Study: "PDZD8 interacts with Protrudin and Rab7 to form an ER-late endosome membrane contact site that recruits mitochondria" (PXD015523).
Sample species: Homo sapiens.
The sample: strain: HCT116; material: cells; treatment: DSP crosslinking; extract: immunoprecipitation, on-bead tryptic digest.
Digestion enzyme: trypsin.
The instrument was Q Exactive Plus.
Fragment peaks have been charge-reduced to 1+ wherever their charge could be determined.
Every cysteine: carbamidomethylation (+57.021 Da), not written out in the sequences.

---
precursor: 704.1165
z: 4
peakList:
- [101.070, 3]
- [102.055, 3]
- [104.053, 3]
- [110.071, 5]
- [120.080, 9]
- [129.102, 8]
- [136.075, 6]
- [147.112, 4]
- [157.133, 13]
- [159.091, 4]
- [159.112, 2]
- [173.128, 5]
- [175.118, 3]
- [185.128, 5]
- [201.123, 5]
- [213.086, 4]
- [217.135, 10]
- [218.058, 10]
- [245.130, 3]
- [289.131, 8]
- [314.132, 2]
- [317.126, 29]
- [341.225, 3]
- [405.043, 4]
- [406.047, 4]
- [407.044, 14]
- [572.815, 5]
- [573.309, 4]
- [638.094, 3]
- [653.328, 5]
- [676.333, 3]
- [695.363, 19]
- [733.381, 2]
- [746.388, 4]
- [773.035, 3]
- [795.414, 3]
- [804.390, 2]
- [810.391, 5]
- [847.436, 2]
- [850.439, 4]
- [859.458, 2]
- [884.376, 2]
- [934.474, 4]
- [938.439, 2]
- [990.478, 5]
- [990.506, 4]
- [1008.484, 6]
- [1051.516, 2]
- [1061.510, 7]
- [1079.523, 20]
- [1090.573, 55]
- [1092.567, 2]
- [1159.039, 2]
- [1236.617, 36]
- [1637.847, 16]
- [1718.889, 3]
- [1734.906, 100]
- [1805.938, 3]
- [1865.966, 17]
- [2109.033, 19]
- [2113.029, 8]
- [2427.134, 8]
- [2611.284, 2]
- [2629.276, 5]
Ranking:
1. AIRPPCPDTAPPSSALHWLADLATQK, probability 90%
PTMs: only the fixed ones | Calculated monoisotopic mass: 2812.4330 Da | Matched intensity: 42% | Bonds covered: 8 of 25
Annotation: y1 = 147.112, y7 = 746.388, y15 = 1637.847, y16 = 1734.906, y17 = 1805.938, y24 = 2629.276, b2 = 185.128, b3 = 341.225, b6 = 695.363, b9 = 1008.484, b10 = 1079.523, y1-H2O = 129.102, y20-NH3^2 = 1051.516, y24-H2O = 2611.284, b9-H2O = 990.478, b10-H2O = 1061.510, a2 = 157.133, internal PDT = 314.132, immonium Q = 101.070, immonium H = 110.071, immonium W = 159.091